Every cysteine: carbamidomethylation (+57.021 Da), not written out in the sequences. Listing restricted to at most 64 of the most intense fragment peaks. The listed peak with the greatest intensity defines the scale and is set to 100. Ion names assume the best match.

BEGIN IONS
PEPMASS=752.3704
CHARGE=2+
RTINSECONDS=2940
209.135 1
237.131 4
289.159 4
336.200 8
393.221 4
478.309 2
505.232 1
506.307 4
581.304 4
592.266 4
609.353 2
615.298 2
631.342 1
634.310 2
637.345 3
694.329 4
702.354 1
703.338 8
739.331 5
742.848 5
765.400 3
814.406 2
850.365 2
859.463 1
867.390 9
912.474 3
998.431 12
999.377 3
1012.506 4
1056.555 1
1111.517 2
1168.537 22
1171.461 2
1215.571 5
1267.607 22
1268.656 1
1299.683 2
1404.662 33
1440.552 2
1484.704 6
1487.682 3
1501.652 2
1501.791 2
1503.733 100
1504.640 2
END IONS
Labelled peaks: 209.14 a2+, 237.13 b2+, 289.16 y2+, 336.20 b3+, 393.22 b4+, 478.31 a5+, 505.23 y4+, 506.31 b5+, 592.27 y5+, 609.35 a6+, 634.31 y11++, 637.35 b6+, 694.33 y12-NH3++, 739.33 y6+, 765.40 b7+, 850.37 y7-NH3+, 867.39 y7+, 912.47 b8+, 998.43 y8+, 1111.52 y9+, 1168.54 y10+, 1215.57 b11+, 1267.61 y11+, 1404.66 y12+, 1503.73 precursor+
ID: VHVGLMQFSTDNR (99%)
Mods: none
Formula: C64H102N20O20S
Theoretical neutral mass: 1502.7300 Da
Mass error: -2.5 ppm
Bond coverage: 10 of 12

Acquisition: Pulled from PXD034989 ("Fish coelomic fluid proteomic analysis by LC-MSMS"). Digestion enzyme: trypsin. The instrument was timsTOF Pro.